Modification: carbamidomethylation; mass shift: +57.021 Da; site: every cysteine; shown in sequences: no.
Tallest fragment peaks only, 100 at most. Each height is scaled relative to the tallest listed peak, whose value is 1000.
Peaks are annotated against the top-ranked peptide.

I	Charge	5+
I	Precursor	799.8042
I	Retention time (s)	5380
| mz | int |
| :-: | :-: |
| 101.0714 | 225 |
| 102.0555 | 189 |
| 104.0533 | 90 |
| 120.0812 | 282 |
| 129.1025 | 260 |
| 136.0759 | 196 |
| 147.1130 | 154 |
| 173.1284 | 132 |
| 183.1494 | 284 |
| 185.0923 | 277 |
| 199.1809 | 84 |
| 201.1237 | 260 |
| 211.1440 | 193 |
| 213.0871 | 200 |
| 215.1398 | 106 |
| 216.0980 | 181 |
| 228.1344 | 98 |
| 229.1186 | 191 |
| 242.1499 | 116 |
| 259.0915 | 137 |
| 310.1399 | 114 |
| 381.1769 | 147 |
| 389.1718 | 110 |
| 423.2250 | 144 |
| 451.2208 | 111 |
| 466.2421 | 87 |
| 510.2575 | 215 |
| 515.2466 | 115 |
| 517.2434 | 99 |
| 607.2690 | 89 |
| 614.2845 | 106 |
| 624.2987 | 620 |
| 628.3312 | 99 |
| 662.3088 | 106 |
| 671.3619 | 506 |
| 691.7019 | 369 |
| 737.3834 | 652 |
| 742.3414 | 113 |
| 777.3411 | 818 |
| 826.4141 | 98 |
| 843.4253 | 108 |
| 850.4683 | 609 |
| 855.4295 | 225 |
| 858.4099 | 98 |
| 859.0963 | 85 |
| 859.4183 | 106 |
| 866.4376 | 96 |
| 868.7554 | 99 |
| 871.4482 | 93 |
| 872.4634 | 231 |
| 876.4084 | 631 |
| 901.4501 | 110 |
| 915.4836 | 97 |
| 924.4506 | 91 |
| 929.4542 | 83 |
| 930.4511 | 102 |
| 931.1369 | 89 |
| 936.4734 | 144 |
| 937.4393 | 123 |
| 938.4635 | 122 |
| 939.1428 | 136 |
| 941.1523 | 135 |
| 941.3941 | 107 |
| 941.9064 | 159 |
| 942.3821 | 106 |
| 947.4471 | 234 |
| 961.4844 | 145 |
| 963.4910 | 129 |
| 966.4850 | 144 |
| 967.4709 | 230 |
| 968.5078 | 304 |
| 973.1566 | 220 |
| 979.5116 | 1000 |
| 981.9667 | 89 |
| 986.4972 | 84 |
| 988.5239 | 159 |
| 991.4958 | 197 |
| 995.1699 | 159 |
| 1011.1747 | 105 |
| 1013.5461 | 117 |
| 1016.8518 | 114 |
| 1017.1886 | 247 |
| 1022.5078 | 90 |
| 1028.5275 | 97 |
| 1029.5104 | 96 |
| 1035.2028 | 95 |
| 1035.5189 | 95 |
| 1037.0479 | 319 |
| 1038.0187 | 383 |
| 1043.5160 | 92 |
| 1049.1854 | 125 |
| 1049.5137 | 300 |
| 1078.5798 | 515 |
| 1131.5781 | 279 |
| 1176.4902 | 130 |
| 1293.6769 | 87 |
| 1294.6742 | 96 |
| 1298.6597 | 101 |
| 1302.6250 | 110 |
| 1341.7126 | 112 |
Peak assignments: 101.0714 = imm(Q), 102.0555 = imm(E), 120.0812 = b(2)-H2O²⁺, 129.1025 = y(1)-H2O, 147.1130 = y(1), 185.0923 = b(3)-NH3²⁺, 201.1237 = int(VE-CO), 216.0980 = int(SQ), 228.1344 = int(QV), 229.1186 = int(VE), 242.1499 = int(LQ), 389.1718 = b(6)²⁺, 423.2250 = y(3), 510.2575 = y(4), 515.2466 = b(4), 607.2690 = y(5)-NH3, 624.2987 = y(5), 662.3088 = b(5), 737.3834 = y(6), 777.3411 = b(6), 850.4683 = y(7), 858.4099 = b(7)-H2O, 859.4183 = b(7)-H2O iso1, 876.4084 = b(7), 901.4501 = b(24)³⁺, 930.4511 = b(25)³⁺, 947.4471 = b(8), 973.1566 = b(26)³⁺, 979.5116 = y(8), 1016.8518 = y(27)³⁺, 1017.1886 = y(27)³⁺ iso1, 1038.0187 = b(19)²⁺, 1049.1854 = b(28)³⁺, 1049.5137 = b(28)³⁺ iso1, 1078.5798 = y(9), 1293.6769 = y(11), 1294.6742 = y(11) iso1
Peptide call: KQEEFDVANN[Deamidated]GSSQANKLIKEELQSQVELLNSFEK (60%) or KQEEFDVANNGSSQAN[Deamidated]KLIKEELQSQVELLNSFEK (10%) or KQEEFDVANNGSSQANKLIKEELQ[Deamidated]SQVELLNSFEK (5%) or KQEEFDVAN[Deamidated]NGSSQANKLIKEELQSQVELLNSFEK (5%)
The doubt is over which residue is modified.
Likely co-fragmented peptide: EEPIYIITEYMAK (2+, m/z 800.40): 259.0915 = b(2), 742.3414 = y(6), 855.4295 = y(7), 968.5078 = y(8), 1131.5781 = y(9), 1341.7126 = y(11)

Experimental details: In terms of species, the sample is from Homo sapiens. Digestion enzyme: trypsin. Spectra were acquired by HCD fragmentation.